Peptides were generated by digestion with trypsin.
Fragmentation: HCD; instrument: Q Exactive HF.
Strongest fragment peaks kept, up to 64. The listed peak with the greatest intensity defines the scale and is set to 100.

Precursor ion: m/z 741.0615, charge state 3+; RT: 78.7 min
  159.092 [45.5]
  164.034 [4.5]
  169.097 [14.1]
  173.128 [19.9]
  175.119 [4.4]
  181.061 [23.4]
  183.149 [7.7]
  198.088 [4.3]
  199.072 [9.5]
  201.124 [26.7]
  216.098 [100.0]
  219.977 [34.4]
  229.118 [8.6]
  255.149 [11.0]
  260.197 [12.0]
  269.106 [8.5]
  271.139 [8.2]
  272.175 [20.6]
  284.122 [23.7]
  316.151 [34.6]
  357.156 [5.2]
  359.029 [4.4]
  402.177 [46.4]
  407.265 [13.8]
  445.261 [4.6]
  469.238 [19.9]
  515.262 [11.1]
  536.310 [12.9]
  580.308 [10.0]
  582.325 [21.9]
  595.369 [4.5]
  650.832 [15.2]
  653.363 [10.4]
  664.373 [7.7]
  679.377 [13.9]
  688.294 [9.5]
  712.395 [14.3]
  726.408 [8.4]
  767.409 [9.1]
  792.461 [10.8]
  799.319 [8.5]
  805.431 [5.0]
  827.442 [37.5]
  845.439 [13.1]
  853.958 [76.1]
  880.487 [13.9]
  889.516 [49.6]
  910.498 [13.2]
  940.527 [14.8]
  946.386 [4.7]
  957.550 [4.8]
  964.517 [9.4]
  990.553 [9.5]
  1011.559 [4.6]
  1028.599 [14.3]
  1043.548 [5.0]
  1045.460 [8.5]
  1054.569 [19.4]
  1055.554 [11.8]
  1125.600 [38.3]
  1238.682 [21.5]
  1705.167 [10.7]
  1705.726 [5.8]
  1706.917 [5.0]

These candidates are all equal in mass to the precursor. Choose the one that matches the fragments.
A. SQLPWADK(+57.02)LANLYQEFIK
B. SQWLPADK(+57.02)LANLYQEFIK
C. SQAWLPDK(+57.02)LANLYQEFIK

B: SQWLPADK(+57.02)LANLYQEFIK. Counting the matched b and y ions gives 12 for A, 17 for B and 11 for C.

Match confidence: strong, 90%
Fragment ions:
- y2, 260.197
- y3, 407.265
- y4, 536.310
- y5, 664.373
- y6, 827.442
- y7, 940.527
- y8, 1054.569
- y9, 1125.600
- y10, 1238.682
- y11 2+, 712.395
- y13 2+, 805.431
- y14, 1706.917
- y14 2+, 853.958
- y15 2+, 910.498
- b2, 216.098
- b3, 402.177
- b4, 515.262
- y14-NH3 2+, 845.439
- b2-H2O, 198.088
- b2-NH3, 199.072
- internal PA, 169.097
- internal PADK(+57.02), 469.238
- internal PADK(+57.02)L, 582.325
- internal PADK(+57.02)LA, 653.363
- immonium W, 159.092